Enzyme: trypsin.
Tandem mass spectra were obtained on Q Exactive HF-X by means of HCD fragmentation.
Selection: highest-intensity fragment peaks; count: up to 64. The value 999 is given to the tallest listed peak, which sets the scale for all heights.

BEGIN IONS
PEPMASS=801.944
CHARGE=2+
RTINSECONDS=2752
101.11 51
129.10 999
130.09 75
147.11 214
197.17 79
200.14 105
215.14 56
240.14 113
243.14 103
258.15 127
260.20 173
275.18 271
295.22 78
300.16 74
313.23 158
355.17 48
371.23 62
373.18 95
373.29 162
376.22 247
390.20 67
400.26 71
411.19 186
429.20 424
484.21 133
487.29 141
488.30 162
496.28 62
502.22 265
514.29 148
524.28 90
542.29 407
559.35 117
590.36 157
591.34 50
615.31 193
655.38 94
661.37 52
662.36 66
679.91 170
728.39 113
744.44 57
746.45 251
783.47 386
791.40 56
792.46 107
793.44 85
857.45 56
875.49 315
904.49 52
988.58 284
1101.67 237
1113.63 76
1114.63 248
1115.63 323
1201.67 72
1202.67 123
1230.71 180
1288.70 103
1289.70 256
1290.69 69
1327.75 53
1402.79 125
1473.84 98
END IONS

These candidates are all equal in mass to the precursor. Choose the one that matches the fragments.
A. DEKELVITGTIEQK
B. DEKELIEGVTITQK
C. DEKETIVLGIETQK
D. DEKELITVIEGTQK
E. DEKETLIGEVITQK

The answer is B. Count of matched b and y ions: 9 for A, 14 for B, 8 for C, 12 for D and 8 for E.

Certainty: firm, 99%
Fragment matches: 101.11 [Imm-K], 129.10 [y1-H2O], 130.09 [y1-NH3], 147.11 [y1], 258.15 [y2-NH3], 275.18 [y2], 300.16 [IEG internal], 355.17 [b3-H2O], 371.23 [KEL internal], 373.18 [b3], 376.22 [y3], 484.21 [b4-H2O], 502.22 [b4], 590.36 [y5], 615.31 [b5], 679.91 [y12²⁺], 728.39 [b6], 746.45 [y7], 793.44 [precursor-NH3²⁺], 875.49 [y8], 988.58 [y9], 1101.67 [y10], 1230.71 [y11]